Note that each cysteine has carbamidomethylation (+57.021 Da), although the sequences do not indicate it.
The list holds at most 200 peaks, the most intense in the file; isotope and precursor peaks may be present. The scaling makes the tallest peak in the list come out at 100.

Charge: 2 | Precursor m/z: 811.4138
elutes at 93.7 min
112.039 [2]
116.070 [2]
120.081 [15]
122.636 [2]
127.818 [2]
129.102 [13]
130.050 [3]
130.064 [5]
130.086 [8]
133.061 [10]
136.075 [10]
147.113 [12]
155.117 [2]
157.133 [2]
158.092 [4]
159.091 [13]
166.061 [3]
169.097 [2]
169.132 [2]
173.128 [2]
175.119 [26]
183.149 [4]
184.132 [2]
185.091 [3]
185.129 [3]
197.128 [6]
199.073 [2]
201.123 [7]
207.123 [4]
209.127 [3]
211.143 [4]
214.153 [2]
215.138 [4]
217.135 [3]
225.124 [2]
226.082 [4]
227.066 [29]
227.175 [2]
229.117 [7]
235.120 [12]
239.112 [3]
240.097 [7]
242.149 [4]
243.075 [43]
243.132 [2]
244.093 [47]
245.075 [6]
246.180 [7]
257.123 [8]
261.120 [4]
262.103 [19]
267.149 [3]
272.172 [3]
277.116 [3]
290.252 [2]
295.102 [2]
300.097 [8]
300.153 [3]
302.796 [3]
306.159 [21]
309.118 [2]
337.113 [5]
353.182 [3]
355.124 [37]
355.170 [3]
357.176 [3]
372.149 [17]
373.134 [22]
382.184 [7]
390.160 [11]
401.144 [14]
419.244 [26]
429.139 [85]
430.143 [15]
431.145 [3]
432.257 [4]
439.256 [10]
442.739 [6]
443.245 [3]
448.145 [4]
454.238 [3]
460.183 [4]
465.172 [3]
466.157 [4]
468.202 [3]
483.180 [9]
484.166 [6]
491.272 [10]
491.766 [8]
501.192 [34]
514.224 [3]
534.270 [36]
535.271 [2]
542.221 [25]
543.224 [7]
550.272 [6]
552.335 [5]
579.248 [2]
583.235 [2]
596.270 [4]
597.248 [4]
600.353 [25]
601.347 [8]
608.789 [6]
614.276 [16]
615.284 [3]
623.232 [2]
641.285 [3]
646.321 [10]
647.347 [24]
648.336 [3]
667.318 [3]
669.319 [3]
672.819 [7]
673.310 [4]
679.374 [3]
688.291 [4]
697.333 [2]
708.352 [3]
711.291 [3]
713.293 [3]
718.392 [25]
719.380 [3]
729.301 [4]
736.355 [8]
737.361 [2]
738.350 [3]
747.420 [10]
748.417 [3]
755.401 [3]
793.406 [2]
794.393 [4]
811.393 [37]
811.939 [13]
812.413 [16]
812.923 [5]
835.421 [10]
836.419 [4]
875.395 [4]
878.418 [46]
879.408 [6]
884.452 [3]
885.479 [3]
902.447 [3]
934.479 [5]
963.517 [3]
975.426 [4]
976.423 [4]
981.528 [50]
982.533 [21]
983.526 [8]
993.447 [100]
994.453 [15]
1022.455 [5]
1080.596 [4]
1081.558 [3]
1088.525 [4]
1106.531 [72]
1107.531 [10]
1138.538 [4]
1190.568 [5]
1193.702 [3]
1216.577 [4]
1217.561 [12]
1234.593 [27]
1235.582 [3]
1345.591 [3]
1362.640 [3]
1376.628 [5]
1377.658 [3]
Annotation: -
Candidates, best first: unknown
Precursor neutral mass: 1620.813 Da

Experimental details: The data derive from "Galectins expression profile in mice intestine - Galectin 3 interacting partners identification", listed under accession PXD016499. Sample organism: Mus musculus. Conditions of this sample: strain: C57BL/6; material: jejunum enterocytes. Proteins were proteolysed with trypsin. The fragments were produced by HCD.